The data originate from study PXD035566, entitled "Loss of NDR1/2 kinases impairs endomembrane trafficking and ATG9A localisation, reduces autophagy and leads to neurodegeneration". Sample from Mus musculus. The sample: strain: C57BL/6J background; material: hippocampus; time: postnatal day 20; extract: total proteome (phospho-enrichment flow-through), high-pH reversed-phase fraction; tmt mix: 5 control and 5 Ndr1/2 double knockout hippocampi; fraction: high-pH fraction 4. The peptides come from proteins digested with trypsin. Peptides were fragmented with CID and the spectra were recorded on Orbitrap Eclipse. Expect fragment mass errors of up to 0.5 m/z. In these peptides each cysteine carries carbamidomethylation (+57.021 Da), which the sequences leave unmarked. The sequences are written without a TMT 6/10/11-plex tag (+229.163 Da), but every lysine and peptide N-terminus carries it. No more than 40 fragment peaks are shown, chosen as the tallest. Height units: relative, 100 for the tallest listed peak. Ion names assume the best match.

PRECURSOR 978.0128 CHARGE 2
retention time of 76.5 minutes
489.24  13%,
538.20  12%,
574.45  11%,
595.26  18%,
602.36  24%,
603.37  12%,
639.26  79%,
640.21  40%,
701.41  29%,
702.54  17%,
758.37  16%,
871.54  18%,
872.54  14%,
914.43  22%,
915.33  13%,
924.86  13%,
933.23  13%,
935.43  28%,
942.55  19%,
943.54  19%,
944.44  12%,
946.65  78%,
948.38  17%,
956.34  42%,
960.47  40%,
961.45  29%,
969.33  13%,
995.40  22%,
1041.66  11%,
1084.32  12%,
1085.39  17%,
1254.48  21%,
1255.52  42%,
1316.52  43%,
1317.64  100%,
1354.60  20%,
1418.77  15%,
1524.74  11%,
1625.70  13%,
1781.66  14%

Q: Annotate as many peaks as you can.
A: 538.20 -> y4 | 639.26 -> y5 | 914.43 -> y7 | 1084.32 -> y9 | 1254.48 -> y11 | 489.24 -> b3 | 602.36 -> b4 | 701.41 -> b5 | 758.37 -> b6 | 871.54 -> b7 | 942.55 -> b8 | 1041.66 -> b9 | 1316.52 -> b11 | 995.40 -> y8-H2O | 574.45 -> a4 | 603.37 -> b4 iso1 | 640.21 -> y5 iso1 | 702.54 -> b5 iso1 | 915.33 -> y7 iso1

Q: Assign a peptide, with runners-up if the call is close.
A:
1. TTGLVGLAVCDTPHER | very high

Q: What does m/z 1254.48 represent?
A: The annotation at m/z 1254.48 is y11, which stands for the last 11 residues (GLAVCDTPHER), charge 1+.

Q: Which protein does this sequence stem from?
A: NADH dehydrogenase [ubiquinone] 1 alpha subcomplex subunit 5 (Ndufa5, Q9CPP6), residues 8 to 23.

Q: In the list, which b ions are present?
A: b3, b4, b5, b6, b7, b8, b9 and b11.